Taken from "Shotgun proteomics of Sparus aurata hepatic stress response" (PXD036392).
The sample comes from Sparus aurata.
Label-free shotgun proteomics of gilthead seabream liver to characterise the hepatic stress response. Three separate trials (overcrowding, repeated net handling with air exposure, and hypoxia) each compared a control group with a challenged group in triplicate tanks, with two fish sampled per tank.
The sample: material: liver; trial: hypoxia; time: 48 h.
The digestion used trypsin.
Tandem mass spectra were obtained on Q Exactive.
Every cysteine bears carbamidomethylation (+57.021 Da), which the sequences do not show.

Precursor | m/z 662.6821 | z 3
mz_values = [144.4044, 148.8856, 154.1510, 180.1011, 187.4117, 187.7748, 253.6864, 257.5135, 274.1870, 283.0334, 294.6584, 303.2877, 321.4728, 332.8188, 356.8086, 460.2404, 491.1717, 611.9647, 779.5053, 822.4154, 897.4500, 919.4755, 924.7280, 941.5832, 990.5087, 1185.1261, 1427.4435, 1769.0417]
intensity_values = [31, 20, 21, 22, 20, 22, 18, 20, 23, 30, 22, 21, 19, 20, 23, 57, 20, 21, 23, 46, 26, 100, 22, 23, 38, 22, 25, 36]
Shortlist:
* PLSIEEVEVAPPNAHEVR (fairly confident, 90%)
Formula: C87H140N24O29 | Calculated monoisotopic mass: 1985.0218 Da | Precursor error: +1.3 ppm | Matched intensity: 37% | Residues the ladder does not order: P1-E8, P12-E16, V17-R18
Fragment ions: 274.1870 is y2 | 460.2404 is y8^2+ | 822.4154 is y7 | 897.4500 is b8 | 919.4755 is y8 | 990.5087 is y9